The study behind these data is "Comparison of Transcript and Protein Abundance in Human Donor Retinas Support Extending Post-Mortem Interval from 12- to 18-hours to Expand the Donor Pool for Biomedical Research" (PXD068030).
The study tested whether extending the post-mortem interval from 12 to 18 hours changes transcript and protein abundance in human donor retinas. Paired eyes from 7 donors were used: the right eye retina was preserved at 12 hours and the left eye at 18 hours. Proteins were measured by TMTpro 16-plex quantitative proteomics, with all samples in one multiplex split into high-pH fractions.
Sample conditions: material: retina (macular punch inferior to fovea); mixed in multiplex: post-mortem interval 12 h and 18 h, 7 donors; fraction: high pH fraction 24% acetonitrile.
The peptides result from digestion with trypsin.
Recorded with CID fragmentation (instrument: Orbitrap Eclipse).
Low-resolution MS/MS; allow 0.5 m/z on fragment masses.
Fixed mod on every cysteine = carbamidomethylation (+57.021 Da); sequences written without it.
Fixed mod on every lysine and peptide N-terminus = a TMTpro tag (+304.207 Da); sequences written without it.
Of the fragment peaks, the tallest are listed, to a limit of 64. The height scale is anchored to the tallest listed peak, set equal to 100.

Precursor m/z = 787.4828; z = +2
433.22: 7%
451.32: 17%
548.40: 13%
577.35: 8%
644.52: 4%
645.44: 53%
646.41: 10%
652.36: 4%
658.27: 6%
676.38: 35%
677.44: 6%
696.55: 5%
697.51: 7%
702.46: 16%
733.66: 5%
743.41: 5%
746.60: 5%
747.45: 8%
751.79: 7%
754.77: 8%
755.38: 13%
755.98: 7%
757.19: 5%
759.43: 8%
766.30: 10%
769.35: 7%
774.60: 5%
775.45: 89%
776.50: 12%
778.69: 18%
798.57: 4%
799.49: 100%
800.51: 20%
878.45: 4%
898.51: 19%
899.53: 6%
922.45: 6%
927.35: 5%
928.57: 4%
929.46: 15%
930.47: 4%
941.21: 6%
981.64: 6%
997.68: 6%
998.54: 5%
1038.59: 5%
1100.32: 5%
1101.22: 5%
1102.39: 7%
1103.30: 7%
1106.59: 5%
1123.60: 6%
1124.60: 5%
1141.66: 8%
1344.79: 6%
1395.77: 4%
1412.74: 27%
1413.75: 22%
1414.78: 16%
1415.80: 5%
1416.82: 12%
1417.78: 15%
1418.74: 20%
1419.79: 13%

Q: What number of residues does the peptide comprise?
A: The peptide is 10 residues long.

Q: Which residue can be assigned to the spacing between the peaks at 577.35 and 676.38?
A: The gap comes to 99.03. The residue that fits is valine (V), residue mass 99.07.

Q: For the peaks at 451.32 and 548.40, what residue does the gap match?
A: The step is 97.08; proline (P) has residue mass 97.05 and matches it.

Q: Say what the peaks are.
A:
y5 799.49
b5 775.45
y3 645.44
b4 676.38
y5+i 800.51
y6 898.51
precursor-H2O(2+) 778.69
y1 451.32
y4 702.46
b7 929.46
y2 548.40
b5+i 776.50
y3+i 646.41
b3 577.35
y9 1141.66
a5 747.45
b1 433.22
b4+i 677.44
b9 1123.60
y7 997.68
y6+i 899.53
b9-NH3 1106.59
b7+i 930.47

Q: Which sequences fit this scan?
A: QGSVVPGPPK (prob. 99%)

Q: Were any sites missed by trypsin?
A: The peptide contains none.

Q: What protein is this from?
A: Microtubule-associated protein 6 (MAP6, Q96JE9), residues 485 to 494.